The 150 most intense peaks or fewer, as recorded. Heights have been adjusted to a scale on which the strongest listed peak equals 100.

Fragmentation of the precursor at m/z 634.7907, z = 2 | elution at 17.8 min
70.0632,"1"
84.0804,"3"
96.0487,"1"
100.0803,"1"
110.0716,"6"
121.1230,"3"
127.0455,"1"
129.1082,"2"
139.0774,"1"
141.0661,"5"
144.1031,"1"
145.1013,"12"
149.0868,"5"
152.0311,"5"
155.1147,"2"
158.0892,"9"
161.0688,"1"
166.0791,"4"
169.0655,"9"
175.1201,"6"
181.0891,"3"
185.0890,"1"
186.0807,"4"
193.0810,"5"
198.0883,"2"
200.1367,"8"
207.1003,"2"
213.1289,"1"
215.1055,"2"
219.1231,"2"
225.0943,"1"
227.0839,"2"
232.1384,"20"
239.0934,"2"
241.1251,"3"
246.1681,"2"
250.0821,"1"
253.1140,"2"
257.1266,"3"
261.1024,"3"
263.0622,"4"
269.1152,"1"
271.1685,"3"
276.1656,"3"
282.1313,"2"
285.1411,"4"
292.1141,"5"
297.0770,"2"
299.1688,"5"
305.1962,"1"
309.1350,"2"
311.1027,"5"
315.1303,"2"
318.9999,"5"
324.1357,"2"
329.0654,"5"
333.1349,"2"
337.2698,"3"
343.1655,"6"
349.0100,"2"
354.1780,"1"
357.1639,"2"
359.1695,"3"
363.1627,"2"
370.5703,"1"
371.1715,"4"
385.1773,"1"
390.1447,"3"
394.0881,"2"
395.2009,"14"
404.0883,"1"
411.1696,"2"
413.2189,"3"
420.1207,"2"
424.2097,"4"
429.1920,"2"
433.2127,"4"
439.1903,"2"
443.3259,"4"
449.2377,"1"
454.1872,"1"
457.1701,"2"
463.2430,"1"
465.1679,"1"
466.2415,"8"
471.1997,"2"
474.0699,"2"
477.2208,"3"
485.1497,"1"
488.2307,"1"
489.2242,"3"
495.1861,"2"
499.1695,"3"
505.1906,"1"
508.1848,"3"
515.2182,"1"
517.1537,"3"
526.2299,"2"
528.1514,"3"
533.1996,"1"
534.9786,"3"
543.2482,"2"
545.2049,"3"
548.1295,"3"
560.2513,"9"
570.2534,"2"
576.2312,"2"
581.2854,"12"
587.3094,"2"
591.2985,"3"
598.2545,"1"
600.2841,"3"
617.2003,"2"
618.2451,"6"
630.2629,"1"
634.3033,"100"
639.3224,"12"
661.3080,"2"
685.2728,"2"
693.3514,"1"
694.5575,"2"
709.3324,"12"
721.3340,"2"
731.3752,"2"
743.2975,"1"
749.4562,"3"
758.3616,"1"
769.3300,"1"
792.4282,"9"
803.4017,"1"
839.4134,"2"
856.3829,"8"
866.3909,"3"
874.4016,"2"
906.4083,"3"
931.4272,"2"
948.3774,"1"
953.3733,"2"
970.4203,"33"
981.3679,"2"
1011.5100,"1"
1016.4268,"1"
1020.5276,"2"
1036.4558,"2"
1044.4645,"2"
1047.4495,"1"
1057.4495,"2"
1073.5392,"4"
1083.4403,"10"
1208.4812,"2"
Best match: ANINM[Oxidation]QDAYGR
Reliability: 0.99
Could also be: n/a
Theoretical neutral mass: 1267.5615 Da | Mass error: +4.2 ppm | Intensity explained: 20% | Source protein: Ankyrin repeat domain-containing protein 55 (ANKRD55, Q3KP44) | Position in protein: 85-95 | Species: Homo sapiens | Precursor neutral mass: 1267.567 Da | Specificity: one end was not made by the enzyme | Stretches of unproven order: A1-I3, Q6-D7
Fragment annotation: 970.4203: y8, 232.1384: y2, 395.2009: y3, 709.3324: y6, 560.2513: b5, 466.2415: y4, 175.1201: y1, 299.1688: b3, 413.2189: b4, 906.4083: y8-CH4SO, 390.1447: int. NM[Oxidation]Q, 282.1313: y5-H2O²⁺, 953.3733: y8-NH3, 315.1303: int. QDA

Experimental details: In terms of species, the sample is from Homo sapiens. Sample conditions: strain: HEK293; material: cells; genotype: overexpression of FLAG-ANKRD55 isoform 001; extract: total protein extract, FLAG immunoprecipitate; method: nanoLC-MS/MS, LTQ Orbitrap XL, DDA CID. The proteins underwent trypsin digestion. MS2 fragmentation method: CID.